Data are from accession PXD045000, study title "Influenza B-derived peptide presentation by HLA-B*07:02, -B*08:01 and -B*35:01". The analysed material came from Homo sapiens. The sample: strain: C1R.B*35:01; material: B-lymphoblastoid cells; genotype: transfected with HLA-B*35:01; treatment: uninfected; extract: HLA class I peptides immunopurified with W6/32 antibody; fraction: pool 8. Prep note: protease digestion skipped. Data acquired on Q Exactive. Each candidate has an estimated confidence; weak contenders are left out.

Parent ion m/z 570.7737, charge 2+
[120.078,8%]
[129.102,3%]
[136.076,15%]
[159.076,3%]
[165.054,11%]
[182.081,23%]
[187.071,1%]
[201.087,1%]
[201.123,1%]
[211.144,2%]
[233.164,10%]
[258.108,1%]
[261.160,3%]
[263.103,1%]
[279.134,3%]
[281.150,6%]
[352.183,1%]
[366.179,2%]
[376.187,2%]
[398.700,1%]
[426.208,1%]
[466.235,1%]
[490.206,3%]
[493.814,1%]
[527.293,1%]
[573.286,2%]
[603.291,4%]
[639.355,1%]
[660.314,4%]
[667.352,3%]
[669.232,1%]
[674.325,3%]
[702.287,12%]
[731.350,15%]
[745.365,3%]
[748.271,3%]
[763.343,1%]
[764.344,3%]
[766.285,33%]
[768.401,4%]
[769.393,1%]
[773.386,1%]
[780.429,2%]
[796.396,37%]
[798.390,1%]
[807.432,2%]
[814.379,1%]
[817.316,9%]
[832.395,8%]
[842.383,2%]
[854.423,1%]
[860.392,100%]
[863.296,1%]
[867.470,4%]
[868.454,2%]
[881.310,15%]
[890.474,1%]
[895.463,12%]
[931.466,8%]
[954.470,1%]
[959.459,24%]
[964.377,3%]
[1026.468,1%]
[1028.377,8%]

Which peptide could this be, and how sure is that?
DAM[Oxidation]RLGAEVY, 0.99

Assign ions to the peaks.
136.076 [Imm-Y] | 159.076 [a2] | 182.081 [y1] | 187.071 [b2] | 201.087 [internal AE] | 258.108 [internal GAE] | 281.150 [y2] | 366.179 [b7++] | 426.208 [b4-CH4SO] | 490.206 [b4] | 603.291 [b5] | 660.314 [b6] | 667.352 [b7-CH4SO] | 731.350 [b7] | 796.396 [b8-CH4SO] | 807.432 [y7] | 832.395 [a8] | 842.383 [b8-H2O] | 860.392 [b8] | 890.474 [y8-CH4SO] | 895.463 [b9-CH4SO] | 931.466 [a9] | 954.470 [y8] | 959.459 [b9]

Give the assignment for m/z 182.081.
m/z 182.081 = y1; the last residue (Y), charge 1+.

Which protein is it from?
Gamma-enolase (ENO2, P09104), residues 180 to 189.

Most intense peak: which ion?
The ion observed at m/z 860.392 is b8. It represents the first 8 residues (DAMRLGAE), charge 1+.

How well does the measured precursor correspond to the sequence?
Computed m/z 570.7713, giving +4.2 ppm error.